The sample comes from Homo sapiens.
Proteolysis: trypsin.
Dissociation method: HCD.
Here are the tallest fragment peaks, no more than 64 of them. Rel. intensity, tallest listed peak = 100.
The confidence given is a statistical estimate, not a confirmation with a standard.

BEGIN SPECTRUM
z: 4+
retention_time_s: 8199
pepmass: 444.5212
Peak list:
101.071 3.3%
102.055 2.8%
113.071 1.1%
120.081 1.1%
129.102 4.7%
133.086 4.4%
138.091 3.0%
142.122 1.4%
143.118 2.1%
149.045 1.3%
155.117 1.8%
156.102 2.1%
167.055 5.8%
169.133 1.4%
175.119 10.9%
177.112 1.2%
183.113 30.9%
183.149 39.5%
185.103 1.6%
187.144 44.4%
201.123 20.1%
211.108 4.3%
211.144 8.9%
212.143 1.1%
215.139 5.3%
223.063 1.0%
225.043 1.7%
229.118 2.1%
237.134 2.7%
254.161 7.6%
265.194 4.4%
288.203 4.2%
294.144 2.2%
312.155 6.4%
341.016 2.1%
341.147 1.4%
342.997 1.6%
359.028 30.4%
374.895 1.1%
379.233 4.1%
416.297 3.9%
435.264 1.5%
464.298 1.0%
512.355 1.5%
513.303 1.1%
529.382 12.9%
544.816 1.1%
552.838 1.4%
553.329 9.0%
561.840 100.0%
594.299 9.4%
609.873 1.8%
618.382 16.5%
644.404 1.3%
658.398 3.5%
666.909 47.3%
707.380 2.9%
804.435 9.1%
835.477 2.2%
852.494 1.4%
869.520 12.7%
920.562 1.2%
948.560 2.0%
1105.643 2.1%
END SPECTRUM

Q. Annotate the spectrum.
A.
mz,ion
175.119,y1 +R
288.203,y2 +L
416.297,y3 +K
529.382,y4 +L
265.194,y4^2
644.404,y5 +D
869.520,y7 +PQ
435.264,y7^2
561.840,y9^2 +PR
374.895,y9^3
618.382,y10^2 +L
666.909,y11^2 +P
229.118,b2 +EV
512.355,y4-NH3
852.494,y7-NH3
1105.643,y9-NH3
552.838,y9-H2O^2
553.329,y9-NH3^2
609.873,y10-NH3^2
658.398,y11-NH3^2
211.108,b2-H2O
312.155,b3-H2O
102.055,a1
201.123,a2
183.149,internal LP-CO
187.144,internal TL-CO
211.144,internal LP
215.139,internal TL
254.161,internal PR
341.147,internal PQD
464.298,internal PLPR
594.299,internal PRPQD
707.380,internal PRPQDL
101.071,immonium Q

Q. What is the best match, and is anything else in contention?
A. EVTLPLPRPQDLKLR (99%)

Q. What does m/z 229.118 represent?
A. Ion b2 is the peak at m/z 229.118: the first 2 residues (EV), charge 1+.

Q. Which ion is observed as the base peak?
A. The m/z 561.840 peak is y9^2, meaning the last 9 residues (PRPQDLKLR), charge 2+.

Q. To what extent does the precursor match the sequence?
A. The m/z should be 444.5189 in theory, so the error is +5.2 ppm.

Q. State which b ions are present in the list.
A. b2.